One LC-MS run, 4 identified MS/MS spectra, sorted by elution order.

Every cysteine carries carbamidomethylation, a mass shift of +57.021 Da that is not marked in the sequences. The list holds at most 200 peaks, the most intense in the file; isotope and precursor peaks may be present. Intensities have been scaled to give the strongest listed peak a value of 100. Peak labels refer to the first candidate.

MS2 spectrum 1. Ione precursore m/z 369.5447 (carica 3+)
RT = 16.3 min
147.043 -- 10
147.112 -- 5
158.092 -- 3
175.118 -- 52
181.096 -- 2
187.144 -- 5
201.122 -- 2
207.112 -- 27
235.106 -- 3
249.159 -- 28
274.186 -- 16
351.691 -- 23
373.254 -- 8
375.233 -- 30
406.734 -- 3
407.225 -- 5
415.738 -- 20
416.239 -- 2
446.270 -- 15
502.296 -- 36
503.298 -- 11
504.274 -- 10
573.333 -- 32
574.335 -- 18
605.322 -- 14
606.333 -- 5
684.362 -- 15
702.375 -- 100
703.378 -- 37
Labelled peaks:
158.092: y1-NH3
175.118: y1
201.122: TV internal
249.159: a2
274.186: y2
351.691: y6 2+
375.233: y3
406.734: y7-H2O 2+
407.225: y7-NH3 2+
415.738: y7 2+
416.239: y7 2+ isotope
502.296: b4
503.298: b4 isotope
504.274: y4
605.322: y5
684.362: y6-H2O
702.375: y6
703.378: y6 isotope
Peptide candidates: {"YIKPTETVR": 0.99}
Mass error: -0.8 ppm

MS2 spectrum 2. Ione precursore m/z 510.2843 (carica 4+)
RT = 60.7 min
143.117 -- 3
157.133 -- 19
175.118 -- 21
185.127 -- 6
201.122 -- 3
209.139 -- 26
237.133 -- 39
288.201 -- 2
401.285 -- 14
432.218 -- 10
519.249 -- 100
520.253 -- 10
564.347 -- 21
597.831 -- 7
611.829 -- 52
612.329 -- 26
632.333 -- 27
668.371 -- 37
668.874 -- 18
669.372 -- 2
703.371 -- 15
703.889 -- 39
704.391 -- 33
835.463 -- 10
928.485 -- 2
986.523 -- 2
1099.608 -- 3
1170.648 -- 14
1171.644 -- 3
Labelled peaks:
157.133: IA-CO internal
175.118: y1
185.127: IA internal
201.122: IS internal
209.139: a2
237.133: b2
432.218: y3
519.249: y4
520.253: y4 isotope
611.829: b10 2+
612.329: b10 2+ isotope
632.333: y5
668.371: b11 2+
668.874: b11 2+ isotope
669.372: b11 2+ 2nd isotope
703.371: y6
703.889: b12 2+
704.391: b12 2+ isotope
Peptide candidates: {"HVLDEYVRPLIAISQER": 0.90}
Mass error: +3.6 ppm

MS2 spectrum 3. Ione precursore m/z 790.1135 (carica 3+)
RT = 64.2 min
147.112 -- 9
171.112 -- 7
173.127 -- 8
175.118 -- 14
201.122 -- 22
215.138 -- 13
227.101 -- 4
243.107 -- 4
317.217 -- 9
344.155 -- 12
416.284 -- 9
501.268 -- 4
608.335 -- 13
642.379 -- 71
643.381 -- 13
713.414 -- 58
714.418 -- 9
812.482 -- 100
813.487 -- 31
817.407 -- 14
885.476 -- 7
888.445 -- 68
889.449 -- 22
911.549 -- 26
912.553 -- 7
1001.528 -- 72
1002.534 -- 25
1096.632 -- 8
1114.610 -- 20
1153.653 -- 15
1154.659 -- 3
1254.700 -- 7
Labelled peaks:
147.112: y1
171.112: VA internal
215.138: LT internal
227.101: PE internal
243.107: GGQ internal
317.217: y3
344.155: b6-NH3 2+
416.284: y4
501.268: b9 2+
608.335: b11 2+
642.379: y6
643.381: y6 isotope
713.414: y7
714.418: y7 isotope
812.482: y8
813.487: y8 isotope
817.407: b7
888.445: b8
889.449: b8 isotope
911.549: y9
912.553: y9 isotope
1001.528: b9
1002.534: b9 isotope
1096.632: y11
1114.610: b10
1153.653: y12
1154.659: y12 isotope
1254.700: y13
Peptide candidates: {"KAM[Oxidation]LEDIAILTGGQVVAPEVGLK": 0.99}
Mass error: +4.4 ppm

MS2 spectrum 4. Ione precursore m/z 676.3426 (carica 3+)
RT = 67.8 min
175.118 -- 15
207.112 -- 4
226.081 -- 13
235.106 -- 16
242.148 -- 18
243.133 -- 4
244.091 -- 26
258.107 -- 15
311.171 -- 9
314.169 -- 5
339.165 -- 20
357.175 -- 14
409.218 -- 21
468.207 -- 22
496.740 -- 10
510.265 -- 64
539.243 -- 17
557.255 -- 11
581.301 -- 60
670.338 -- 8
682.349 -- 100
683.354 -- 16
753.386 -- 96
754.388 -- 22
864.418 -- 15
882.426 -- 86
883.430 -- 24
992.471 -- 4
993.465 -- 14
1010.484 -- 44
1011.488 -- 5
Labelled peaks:
175.118: y1
207.112: SF-CO internal
226.081: b2-H2O
235.106: SF internal
242.148: LQ internal
243.133: LE internal
244.091: b2
258.107: QE internal
314.169: LEA internal
339.165: b3-H2O
357.175: b3
409.218: y3
468.207: b4-H2O
496.740: y9-H2O 2+
510.265: y4
539.243: b5-H2O
557.255: b5
581.301: y5
670.338: b6
682.349: y6
683.354: y6 isotope
753.386: y7
754.388: y7 isotope
864.418: y8-H2O
882.426: y8
883.430: y8 isotope
992.471: y9-H2O
993.465: y9-NH3
1010.484: y9
1011.488: y9 isotope
Peptide candidates: {"ENLEAISFLQEATATAYR": 0.99}
Mass error: +2.6 ppm

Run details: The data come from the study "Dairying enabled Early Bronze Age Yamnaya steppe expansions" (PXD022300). Calculus decalcified in EDTA; proteins digested with trypsin by filter-aided sample preparation or SP3; C18 StageTip cleanup; nanoLC-MS/MS on a C18 HSS T3 column, data-dependent HCD on a Q Exactive HF or a Q Exactive. The sample: organism: Homo sapiens; material: dental calculus (ancient). Protein cleavage by trypsin. Acquired on Q Exactive HF.